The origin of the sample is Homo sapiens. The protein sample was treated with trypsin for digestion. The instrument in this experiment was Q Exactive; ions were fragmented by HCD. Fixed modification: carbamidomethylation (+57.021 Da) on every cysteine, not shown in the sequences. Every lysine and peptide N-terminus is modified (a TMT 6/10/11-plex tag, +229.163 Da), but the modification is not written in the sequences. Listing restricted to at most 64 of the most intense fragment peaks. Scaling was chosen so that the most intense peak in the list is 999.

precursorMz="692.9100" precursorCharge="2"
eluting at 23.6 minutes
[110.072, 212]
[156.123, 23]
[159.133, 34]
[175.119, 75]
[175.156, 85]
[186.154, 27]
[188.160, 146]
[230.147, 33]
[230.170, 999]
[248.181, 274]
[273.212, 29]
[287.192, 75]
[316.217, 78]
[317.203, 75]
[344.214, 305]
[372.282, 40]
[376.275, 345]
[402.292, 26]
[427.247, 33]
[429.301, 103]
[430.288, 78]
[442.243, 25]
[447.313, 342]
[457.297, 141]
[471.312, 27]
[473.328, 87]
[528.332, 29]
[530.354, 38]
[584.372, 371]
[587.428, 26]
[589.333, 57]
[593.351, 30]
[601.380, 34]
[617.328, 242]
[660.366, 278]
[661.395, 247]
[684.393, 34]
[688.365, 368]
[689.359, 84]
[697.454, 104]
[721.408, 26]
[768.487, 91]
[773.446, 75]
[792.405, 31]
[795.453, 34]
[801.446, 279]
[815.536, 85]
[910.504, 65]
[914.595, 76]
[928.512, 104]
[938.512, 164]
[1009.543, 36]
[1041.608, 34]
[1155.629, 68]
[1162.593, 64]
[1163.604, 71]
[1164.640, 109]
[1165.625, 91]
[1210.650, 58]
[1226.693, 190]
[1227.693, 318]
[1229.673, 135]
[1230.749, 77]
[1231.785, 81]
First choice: NLCAIHAK
Confidence in the match: near certain
Other contenders: -
Formula: C55[13C]8H107N15[15N]2O15S; Calculated mass: 1383.8062 Da; Precursor mass error: -0.6 ppm; Cleavages seen: 7 of 7; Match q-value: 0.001; Cleavage: one end was not made by the enzyme; Stretches of unproven order: none
Fragment annotation: 376.28 (y1); 447.31 (y2); 584.37 (y3); 697.45 (y4); 768.49 (y5); 1041.61 (y7); 344.21 (b1); 457.30 (b2); 617.33 (b3); 688.37 (b4); 801.45 (b5); 938.51 (b6); 1009.54 (b7); 430.29 (y2-NH3); 316.22 (a1); 429.30 (a2); 589.33 (a3); 660.37 (a4); 684.39 (precursor-NH3++); 110.07 (immonium H); 230.17 (intact tag)